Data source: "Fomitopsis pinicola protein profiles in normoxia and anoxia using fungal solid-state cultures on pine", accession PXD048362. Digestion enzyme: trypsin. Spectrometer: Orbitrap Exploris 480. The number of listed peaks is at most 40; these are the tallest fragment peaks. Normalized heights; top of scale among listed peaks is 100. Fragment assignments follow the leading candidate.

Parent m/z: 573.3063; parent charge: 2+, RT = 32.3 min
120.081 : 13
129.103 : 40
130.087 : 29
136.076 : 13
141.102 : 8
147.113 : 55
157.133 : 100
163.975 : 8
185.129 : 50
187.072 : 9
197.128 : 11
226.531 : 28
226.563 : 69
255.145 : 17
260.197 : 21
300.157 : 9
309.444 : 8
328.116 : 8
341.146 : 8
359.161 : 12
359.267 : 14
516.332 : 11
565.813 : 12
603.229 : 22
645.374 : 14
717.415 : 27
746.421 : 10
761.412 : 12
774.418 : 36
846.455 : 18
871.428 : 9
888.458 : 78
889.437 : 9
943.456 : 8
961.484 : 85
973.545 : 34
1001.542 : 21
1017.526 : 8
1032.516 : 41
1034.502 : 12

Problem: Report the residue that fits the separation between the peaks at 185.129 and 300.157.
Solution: The gap equals 115.028 and corresponds to aspartate (D), which has a residue mass of 115.027.

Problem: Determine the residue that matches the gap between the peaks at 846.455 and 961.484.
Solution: Taking the difference yields 115.029, in agreement with aspartate (D), residue mass 115.027.

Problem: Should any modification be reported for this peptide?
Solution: The answer is no.

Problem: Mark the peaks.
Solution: 129.103 = y1-H2O; 130.087 = y1-NH3; 147.113 = y1; 157.133 = a2; 185.129 = b2; 187.072 = int AD; 260.197 = y2; 300.157 = b3; 359.267 = y3; 717.415 = y6; 846.455 = y7; 961.484 = y8; 1032.516 = y9

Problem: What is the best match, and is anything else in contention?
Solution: LADETQEVLK [near certain]

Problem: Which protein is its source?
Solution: K Homology domain-containing protein (DAEQUDRAFT_707779, A0A165RPD2, Daedalea quercina), residues 724 to 733 (not unique: other genes encoding it, 1).

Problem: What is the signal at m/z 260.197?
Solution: The signal at m/z 260.197 corresponds to y2, namely the last 2 residues (LK), charge 1+.

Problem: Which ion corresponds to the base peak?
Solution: m/z 157.133 is identified as a2, representing the first 2 residues (LA), charge 1+, minus CO.

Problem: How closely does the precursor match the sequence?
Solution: Error in ppm: +0.4 (calculated m/z 573.3061).